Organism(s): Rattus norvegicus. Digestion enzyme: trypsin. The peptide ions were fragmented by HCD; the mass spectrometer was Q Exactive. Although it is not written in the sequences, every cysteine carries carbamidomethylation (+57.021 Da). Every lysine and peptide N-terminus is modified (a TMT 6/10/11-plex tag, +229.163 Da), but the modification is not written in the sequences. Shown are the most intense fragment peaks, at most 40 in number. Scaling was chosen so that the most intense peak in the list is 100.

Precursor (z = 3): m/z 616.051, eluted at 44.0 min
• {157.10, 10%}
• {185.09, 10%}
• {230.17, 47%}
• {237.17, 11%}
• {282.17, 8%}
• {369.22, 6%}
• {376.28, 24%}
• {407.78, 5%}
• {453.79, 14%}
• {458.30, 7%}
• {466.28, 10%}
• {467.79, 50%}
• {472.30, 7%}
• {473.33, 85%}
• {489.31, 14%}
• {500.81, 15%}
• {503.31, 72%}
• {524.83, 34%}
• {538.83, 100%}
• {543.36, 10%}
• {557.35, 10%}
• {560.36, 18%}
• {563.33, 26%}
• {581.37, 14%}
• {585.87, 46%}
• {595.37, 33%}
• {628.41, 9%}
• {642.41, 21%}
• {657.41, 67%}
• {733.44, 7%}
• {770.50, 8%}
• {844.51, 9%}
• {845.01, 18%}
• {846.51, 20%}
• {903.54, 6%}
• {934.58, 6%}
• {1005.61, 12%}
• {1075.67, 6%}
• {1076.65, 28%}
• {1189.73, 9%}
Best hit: FKAEAALPSPK
Est. probability: 99%
Other contenders: none close
Chemical formula: C78[13C]12H147N16[15N]3O21 | Calculated mass: 1845.1333 Da | Intensity explained: 65% | Backbone bonds with an ion: 7 of 10 | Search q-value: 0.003 | Species: Rattus norvegicus | Neutral mass: 1845.131 Da | Order taken from the database: F1-E4
Peak annotations: y(1) (376.28) | y(2) (473.33) | y(2)++ (237.17) | y(3) (560.36) | y(4) (657.41) | y(5) (770.50) | b(4) (934.58) | b(4)++ (467.79) | b(5) (1005.61) | b(5)++ (503.31) | b(6) (1076.65) | b(6)++ (538.83) | b(7) (1189.73) | b(7)++ (595.37) | internal PS-CO (157.10) | internal PS (185.09) | tag ion (230.17)